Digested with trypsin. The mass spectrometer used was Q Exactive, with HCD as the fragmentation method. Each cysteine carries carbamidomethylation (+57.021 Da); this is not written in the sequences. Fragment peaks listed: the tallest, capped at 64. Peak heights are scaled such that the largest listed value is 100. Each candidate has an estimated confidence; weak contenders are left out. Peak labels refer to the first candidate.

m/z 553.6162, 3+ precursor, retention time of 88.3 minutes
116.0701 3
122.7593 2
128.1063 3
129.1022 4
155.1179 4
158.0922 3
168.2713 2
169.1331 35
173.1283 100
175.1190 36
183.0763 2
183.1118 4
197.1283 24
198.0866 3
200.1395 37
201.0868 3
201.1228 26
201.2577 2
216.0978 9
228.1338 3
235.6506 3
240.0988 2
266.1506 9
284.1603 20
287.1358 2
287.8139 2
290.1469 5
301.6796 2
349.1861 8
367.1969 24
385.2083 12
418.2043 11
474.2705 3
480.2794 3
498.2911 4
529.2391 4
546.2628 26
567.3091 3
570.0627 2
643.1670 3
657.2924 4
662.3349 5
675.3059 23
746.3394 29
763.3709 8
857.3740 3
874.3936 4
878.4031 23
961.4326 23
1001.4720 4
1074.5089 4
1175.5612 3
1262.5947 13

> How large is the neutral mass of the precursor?
Taking the proton mass 1.00728 off the m/z and then multiplying by 3 gives 1657.827 Da.

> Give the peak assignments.
y1 175.1190, y2 290.1469, y3 418.2043, y4 546.2628, y5 675.3059, y6 746.3394, y7 874.3936, y8 961.4326, y9 1074.5089, y10 1175.5612, y11 1262.5947, b2 201.1228, y1-NH3 158.0922, y4-NH3 529.2391, y5-H2O 657.2924, y7-NH3 857.3740, b2-H2O 183.1118, b6-H2O 567.3091, a2 173.1283, VP-CO internal 169.1331, AE-H2O internal 183.0763, VP internal 197.1283, SQ-H2O internal 198.0866, AE internal 201.0868, SQ internal 216.0978, PVS-H2O internal 266.1506, PVS internal 284.1603, SQA internal 287.1358, PVST internal 385.2083, PVSTI internal 498.2911

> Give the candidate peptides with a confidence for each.
TVPVSTISQAEQQDR
How sure: secure

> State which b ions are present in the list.
b2.